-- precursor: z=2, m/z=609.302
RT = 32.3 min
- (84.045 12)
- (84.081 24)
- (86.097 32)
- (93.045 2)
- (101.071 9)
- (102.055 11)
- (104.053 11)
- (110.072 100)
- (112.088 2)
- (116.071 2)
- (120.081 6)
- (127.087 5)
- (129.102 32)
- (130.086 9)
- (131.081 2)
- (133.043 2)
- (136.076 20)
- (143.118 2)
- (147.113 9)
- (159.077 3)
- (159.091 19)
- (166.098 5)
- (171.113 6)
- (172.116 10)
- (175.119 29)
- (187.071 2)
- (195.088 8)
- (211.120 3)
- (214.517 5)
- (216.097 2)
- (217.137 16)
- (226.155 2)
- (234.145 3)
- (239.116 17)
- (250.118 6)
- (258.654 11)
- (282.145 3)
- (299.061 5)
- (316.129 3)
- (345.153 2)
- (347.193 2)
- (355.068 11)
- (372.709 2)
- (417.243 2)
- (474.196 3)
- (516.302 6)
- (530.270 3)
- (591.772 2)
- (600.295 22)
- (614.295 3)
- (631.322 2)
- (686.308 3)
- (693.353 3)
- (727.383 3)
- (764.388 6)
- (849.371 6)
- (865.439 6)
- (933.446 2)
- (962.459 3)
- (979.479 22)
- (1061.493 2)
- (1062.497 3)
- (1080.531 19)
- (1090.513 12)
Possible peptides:
1. HTNTAFELER 0.99
Mods: none
Chemical formula: C52H80N16O18
Theoretical neutral mass: 1216.5836 Da
Intensity explained: 50%
Cleavages seen: 7 of 9
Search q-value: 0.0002
Peak identities: 110.072 = Imm-H | 86.097 = Imm-L/I | 175.119 = y1 | 600.295 = p-H2O²⁺ | 979.479 = y8 | 1080.531 = y9 | 239.116 = b2 | 84.045 = Imm-E-H2O | 102.055 = Imm-E | 764.388 = y6 | 120.081 = Imm-F | 865.439 = y7 | 962.459 = y8-NH3 | 211.120 = a2 | 693.353 = y5 | 112.088 = Imm-R-NH3 | 417.243 = y3 | 216.097 = internal TN

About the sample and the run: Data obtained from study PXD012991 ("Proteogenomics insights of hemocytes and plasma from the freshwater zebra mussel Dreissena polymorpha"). In terms of species, the sample is from Dreissena polymorpha. Proteolysis: trypsin. The spectra were recorded on Q Exactive.